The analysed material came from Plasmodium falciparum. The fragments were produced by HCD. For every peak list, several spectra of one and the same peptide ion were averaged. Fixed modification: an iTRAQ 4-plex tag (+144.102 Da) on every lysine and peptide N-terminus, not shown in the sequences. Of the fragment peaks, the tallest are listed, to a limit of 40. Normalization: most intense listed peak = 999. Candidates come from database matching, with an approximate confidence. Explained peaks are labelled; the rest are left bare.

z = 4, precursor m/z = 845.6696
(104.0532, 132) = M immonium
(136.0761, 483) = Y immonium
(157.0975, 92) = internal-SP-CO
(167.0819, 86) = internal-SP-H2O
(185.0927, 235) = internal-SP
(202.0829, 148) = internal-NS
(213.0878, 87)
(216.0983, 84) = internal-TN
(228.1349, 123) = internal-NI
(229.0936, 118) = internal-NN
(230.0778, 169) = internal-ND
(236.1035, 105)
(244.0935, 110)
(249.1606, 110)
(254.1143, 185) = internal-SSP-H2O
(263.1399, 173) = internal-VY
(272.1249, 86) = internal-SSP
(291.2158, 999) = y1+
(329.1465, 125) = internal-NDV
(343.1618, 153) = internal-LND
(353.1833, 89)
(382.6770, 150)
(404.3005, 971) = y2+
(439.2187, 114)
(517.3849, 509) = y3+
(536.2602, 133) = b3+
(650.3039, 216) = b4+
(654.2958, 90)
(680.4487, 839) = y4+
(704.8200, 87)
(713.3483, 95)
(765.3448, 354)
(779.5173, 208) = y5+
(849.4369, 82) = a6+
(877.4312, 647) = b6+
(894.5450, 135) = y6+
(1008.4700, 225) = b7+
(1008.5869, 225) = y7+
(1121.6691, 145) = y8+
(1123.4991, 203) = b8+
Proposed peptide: NYNNNIMDTTTNSSSSPSSVLNDVYIIK
Certainty: good
PTMs: only the fixed ones
Chemical formula: C138[13C]6H231N37[15N]2O52S